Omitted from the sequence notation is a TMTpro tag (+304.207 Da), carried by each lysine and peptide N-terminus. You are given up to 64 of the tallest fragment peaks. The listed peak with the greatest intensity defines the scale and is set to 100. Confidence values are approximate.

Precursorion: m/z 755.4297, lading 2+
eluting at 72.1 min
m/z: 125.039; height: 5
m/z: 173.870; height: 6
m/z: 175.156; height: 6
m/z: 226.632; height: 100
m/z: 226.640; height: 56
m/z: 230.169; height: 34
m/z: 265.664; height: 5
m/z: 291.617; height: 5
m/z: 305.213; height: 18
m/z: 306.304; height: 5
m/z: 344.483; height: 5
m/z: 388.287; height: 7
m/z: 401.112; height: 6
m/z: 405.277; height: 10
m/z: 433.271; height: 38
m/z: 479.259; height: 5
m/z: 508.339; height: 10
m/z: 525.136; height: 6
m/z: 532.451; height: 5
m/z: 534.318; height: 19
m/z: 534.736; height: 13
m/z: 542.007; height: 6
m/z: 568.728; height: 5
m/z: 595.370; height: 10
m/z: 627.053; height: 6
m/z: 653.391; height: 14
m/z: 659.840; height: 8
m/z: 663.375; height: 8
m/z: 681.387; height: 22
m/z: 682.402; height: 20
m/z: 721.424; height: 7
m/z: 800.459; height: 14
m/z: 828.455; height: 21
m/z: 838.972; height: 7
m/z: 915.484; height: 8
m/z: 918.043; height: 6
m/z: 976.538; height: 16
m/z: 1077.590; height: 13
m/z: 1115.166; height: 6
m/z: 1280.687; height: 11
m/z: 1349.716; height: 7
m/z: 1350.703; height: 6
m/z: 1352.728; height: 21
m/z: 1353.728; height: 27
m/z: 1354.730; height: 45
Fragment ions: 433.271: b1, 681.387: b3, 828.455: b4, 682.402: y4, 534.318: b2, 305.213: tag ion, 976.538: y6, 653.391: a3, 800.459: a4, 1077.590: y7, 595.370: y3, 508.339: y2, 405.277: a1, 663.375: b3-H2O, 915.484: b5
Call: QTFFSSGK
Confidence: 0.99
Modifications: only the fixed ones; Molecular formula: C57[13C]14H110N12[15N]4O19; Bond coverage: 6 of 7; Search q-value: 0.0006; Precursor neutral mass: 1508.845 Da

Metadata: The sample comes from Mus musculus. Sample conditions: material: tibialis anterior muscle; fraction: 30. The peptides come from proteins digested with trypsin. MS2 spectra: HCD, acquired on Orbitrap Exploris 480.